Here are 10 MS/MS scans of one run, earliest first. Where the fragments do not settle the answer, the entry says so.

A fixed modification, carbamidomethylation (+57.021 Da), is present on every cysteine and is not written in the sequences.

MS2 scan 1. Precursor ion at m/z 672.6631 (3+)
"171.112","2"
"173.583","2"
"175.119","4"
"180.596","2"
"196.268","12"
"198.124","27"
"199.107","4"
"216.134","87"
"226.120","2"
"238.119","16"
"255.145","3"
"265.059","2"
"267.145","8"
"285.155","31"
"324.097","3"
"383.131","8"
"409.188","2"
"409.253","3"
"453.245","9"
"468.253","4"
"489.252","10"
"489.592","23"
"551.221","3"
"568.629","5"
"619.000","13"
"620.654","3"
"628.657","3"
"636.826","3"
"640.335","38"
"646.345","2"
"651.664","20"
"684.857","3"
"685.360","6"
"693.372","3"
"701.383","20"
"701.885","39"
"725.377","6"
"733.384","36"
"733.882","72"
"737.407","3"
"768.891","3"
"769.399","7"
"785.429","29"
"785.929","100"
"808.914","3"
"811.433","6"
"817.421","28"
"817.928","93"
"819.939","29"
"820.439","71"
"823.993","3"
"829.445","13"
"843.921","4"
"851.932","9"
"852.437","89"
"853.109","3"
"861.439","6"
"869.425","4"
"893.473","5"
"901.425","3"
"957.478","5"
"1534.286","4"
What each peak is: none made
Peptide call: no reliable match

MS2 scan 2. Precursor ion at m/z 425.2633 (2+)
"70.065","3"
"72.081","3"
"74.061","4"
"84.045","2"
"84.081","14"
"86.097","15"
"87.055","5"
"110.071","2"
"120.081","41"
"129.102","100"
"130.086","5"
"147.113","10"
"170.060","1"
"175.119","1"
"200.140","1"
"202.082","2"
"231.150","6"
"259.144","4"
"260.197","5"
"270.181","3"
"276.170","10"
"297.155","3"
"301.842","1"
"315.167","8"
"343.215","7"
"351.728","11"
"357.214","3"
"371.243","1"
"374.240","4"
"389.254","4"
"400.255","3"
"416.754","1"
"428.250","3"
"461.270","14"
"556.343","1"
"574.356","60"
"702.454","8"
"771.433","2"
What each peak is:
ion	m/z
y1-H2O	129.10
y5	574.36
F immonium	120.08
L/I immonium	86.10
y4	461.27
K-NH3 immonium	84.08
y6^2	351.73
y1	147.11
b2	276.17
y6	702.45
LSN internal	315.17
y6-NH3^2	343.22
y1-NH3	130.09
N immonium	87.06
y2	260.20
b2-NH3	259.14
y3	374.24
b3	389.25
LSNL internal	428.25
LSN-H2O internal	297.16
y3-NH3	357.21
SN internal	202.08
y5-H2O	556.34
b3-H2O	371.24
precursor-NH3^2	416.75
Peptide call: FKLSNLK 98%
Calculated monoisotopic mass: 848.5120 Da | Mass error: +0.1 ppm | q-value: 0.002 | Protein: Heterokaryon incompatibility domain-containing protein (SMACR_08522, A0A8S8ZHQ2) | Location: 737-743

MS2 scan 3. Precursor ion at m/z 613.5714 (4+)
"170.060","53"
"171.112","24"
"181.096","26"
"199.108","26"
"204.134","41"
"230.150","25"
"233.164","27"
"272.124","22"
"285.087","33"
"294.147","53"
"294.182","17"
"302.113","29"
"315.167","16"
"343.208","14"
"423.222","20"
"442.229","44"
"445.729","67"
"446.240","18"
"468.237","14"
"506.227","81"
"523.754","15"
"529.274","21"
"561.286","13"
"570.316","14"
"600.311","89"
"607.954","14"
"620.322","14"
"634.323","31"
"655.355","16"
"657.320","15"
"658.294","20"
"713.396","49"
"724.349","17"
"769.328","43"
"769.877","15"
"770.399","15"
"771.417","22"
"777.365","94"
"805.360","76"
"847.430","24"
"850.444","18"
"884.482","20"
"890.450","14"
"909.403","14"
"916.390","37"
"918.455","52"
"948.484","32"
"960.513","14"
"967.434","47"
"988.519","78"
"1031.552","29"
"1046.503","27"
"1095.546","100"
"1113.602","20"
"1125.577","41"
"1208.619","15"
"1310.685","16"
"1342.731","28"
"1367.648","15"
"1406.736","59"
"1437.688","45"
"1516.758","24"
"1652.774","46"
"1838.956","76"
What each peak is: none made
Peptide call: not identified
Several fragments fit a peptide of similar m/z: HGDKGYFIQPTIFTNVKPDM[+15.9949]K, 4+, precursor 613.81. Ions: y2 294.15, y4 506.23, y5 634.32, b6 658.29, b7 805.36, y7 847.43, y8 948.48, b9 1046.50, y9 1095.55, y12 1406.74

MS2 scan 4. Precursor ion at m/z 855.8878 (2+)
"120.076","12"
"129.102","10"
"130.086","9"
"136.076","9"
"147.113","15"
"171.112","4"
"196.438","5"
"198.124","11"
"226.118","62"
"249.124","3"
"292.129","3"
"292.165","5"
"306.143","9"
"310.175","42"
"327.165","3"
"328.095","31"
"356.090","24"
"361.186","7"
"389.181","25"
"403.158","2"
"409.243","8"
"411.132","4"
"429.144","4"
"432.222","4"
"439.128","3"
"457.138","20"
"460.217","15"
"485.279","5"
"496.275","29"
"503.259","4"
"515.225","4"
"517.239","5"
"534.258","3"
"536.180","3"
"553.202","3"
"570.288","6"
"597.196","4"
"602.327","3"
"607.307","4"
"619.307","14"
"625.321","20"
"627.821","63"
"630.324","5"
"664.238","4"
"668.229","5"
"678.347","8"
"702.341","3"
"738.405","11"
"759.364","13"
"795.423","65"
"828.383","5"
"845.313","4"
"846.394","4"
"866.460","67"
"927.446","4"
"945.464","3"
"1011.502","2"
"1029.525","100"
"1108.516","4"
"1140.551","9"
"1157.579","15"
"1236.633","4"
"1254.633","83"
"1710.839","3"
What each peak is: none made
Peptide call: no peptide assigned

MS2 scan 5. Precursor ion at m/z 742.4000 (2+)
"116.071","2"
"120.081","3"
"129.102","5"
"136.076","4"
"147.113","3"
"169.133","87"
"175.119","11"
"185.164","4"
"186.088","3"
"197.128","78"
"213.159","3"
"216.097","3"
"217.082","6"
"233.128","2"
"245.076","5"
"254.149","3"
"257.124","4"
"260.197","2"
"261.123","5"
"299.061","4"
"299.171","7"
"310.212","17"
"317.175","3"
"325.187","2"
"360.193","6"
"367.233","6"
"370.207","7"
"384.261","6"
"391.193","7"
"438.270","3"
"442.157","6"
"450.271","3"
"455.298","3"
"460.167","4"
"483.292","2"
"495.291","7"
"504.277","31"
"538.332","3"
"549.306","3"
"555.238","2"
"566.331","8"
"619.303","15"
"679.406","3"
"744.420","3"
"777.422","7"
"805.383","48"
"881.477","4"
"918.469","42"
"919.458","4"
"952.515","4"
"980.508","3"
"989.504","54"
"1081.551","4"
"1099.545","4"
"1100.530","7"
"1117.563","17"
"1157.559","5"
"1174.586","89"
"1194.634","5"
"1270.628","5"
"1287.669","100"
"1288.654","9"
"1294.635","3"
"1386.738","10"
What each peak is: none made
Peptide call: not identified

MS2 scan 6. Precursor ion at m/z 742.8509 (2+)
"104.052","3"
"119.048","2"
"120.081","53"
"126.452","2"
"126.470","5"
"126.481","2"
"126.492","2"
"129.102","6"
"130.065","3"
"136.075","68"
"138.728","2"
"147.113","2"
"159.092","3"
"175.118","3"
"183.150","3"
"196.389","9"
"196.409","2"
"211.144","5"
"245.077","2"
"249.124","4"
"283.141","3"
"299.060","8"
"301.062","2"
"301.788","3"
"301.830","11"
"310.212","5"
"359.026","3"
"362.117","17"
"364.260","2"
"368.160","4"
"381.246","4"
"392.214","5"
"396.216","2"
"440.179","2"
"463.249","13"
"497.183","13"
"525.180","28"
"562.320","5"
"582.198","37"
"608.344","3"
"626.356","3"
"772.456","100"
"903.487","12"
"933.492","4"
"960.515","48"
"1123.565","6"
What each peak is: none made
Peptide call: not identified

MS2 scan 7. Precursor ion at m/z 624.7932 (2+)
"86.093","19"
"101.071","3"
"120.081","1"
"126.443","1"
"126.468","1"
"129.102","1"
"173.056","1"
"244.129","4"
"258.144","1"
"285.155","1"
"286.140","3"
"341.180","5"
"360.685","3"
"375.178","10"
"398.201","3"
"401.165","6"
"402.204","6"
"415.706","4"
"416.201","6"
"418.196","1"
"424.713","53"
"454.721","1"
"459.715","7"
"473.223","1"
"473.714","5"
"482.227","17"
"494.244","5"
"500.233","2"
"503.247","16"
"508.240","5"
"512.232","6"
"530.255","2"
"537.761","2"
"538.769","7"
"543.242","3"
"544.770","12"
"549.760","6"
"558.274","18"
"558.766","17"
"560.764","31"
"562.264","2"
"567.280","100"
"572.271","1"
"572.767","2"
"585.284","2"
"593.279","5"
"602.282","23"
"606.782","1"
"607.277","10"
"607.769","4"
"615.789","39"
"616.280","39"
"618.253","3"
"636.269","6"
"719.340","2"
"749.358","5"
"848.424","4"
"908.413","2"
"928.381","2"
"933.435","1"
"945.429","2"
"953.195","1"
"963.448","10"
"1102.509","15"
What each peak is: none made
Peptide call: not identified

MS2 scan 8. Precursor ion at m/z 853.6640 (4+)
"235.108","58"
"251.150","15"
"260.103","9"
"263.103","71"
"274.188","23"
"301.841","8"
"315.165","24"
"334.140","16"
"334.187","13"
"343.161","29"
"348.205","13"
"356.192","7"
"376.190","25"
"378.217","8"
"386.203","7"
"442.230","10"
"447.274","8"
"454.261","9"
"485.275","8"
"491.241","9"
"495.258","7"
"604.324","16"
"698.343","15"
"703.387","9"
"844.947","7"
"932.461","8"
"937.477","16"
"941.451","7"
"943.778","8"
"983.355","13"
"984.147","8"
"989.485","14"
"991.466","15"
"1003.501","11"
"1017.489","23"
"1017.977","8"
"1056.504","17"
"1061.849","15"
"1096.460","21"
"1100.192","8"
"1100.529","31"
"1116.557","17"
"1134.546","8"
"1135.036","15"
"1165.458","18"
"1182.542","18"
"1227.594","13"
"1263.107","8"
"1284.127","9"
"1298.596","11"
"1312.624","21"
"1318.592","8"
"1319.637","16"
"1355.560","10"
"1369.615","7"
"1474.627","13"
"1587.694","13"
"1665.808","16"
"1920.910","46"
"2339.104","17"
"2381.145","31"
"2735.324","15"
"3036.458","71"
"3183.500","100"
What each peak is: none made
Peptide call: unassigned

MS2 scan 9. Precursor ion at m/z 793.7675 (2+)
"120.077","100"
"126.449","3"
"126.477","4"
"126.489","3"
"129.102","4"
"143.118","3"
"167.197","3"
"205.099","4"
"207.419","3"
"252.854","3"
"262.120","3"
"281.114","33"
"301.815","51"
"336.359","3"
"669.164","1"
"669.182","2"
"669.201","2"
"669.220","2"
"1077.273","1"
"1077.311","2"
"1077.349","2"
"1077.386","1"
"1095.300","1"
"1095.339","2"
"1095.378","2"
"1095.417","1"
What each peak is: none made
Peptide call: none found

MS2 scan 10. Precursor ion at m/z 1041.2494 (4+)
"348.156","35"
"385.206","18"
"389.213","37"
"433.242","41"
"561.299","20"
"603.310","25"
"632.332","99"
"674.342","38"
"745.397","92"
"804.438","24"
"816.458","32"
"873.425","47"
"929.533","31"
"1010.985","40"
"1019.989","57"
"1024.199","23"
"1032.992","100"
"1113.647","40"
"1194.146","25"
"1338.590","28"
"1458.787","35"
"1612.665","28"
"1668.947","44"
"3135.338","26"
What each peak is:
ion	m/z
y7	745.40
y8	873.43
y6	674.34
y3	389.21
b3	348.16
b11-H2O	1338.59
y5	603.31
Peptide call: FEAPECLFQPHLVDCDQPGIAEFLFNTIQAADVDVR 60%

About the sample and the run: Species: Sordaria macrospora. Sample conditions: strain: R19027 (wild type); genotype: wild type; genome: PRJNA391581; material: mycelium; time: 7 days; medium: BMM liquid medium; method: trypsin digestion, pH 8. The protease here was trypsin.